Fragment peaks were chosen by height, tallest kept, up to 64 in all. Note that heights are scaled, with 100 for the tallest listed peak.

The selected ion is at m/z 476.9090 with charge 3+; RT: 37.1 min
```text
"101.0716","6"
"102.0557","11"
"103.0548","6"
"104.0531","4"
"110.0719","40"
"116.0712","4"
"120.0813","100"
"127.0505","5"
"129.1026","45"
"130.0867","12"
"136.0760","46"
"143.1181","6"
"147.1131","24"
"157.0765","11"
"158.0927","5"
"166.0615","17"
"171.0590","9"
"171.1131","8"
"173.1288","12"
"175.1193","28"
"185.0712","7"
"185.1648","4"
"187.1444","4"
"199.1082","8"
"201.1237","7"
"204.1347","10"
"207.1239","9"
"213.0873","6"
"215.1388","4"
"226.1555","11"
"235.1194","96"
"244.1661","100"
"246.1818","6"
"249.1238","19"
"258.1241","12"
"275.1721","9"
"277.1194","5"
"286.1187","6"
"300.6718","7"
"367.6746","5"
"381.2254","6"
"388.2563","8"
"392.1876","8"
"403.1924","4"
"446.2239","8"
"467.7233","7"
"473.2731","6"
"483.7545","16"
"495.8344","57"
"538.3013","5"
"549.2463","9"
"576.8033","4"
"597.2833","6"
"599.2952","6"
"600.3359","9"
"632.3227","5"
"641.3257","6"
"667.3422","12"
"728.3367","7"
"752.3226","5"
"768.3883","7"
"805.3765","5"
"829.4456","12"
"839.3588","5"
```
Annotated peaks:
| m/z | ion |
|---|---|
| 147.11 | y1 |
| 204.13 | y2 |
| 275.17 | y3 |
| 388.26 | y4 |
| 600.34 | y6 |
| 300.67 | y6²⁺ |
| 829.45 | y9 |
| 483.75 | y10²⁺ |
| 576.80 | y12²⁺ |
| 641.33 | y13²⁺ |
| 277.12 | b2 |
| 129.10 | y1-H2O |
| 130.09 | y1-NH3 |
| 632.32 | y13-H2O²⁺ |
| 249.12 | a2 |
| 102.06 | imm E |
| 110.07 | imm H |
| 120.08 | imm F |
Interpretation: FESVHGTAPDIAGK
ID confidence: almost certain
Elemental formula: C63H97N17O21 | Theoretical neutral mass: 1427.7045 Da | Intensity explained: 36% | Measured neutral mass: 1427.705 Da

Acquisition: The sample analysed here came from Homo sapiens. Peptide fragmentation: HCD.